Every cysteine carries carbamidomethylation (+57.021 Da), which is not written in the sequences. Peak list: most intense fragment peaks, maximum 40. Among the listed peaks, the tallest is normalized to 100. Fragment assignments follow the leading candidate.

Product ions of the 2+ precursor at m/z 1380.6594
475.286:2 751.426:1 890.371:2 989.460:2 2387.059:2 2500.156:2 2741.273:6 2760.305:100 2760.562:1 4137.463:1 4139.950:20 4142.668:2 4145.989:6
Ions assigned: 475.286: y4; 751.426: y6; 989.460: b9; 2387.059: y21; 2500.156: y22; 2760.305: p
Likeliest peptide: FLLNGDDDVFANTNNMVEYLQSLK
Certainty: 60%
Observed mass: 2759.304 Da

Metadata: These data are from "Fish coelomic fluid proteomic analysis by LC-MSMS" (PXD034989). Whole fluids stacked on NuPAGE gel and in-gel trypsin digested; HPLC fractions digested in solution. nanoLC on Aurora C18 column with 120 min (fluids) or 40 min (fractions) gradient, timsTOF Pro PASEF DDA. The proteins had been digested by trypsin. Mass spectrometer used: timsTOF Pro.